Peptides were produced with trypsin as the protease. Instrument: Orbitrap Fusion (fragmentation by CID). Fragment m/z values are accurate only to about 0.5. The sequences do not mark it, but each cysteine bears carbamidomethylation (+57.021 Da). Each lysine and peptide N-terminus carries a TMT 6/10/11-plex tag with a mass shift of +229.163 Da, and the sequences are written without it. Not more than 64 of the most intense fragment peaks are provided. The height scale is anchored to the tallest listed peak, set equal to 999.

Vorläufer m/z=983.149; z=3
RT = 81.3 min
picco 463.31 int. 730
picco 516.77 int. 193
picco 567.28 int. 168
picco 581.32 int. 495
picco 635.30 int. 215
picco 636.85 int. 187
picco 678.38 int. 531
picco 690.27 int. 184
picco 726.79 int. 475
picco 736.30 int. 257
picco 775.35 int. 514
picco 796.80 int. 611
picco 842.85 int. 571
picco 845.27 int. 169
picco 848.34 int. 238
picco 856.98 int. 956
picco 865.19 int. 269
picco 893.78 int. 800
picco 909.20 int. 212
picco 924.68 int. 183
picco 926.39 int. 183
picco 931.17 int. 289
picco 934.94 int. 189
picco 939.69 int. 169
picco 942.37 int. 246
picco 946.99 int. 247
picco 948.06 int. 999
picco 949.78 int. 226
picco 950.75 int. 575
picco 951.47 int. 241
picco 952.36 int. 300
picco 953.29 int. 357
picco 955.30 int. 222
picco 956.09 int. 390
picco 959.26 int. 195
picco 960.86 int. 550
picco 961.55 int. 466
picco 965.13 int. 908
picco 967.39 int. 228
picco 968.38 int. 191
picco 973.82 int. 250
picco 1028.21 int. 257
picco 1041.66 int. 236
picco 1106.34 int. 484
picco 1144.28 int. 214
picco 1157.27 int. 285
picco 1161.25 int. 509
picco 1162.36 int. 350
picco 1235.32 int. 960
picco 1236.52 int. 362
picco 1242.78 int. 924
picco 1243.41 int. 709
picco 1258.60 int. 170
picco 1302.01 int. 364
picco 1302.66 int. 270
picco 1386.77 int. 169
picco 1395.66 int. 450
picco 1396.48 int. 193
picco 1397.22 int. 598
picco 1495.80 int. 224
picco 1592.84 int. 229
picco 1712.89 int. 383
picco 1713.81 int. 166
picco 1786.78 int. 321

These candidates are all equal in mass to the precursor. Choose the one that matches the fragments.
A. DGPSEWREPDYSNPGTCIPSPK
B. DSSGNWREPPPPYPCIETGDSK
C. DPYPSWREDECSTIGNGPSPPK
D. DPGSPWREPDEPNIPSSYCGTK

Candidate B. Matched b and y ions: 5 for A, 26 for B, 3 for C and 10 for D.

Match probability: 99%
Fragment matches: 463.31 is y2, 516.77 is b7^2+, 581.32 is b8^2+, 635.30 is y4, 678.38 is b10^2+, 690.27 is b5, 726.79 is b11^2+, 736.30 is y5, 775.35 is b12^2+, 796.80 is y12^2+, 845.27 is y13^2+, 856.98 is b13^2+, 865.19 is y6, 893.78 is y14^2+, 1106.34 is b17^2+, 1144.28 is b8-17, 1157.27 is b18^2+, 1161.25 is b8, 1162.36 is b8 iso1, 1235.32 is y9, 1242.78 is b20^2+, 1258.60 is y20^2+ or b9, 1302.01 is y21^2+, 1495.80 is y11, 1592.84 is y12, 1712.89 is b13, 1713.81 is b13 iso1, 1786.78 is y14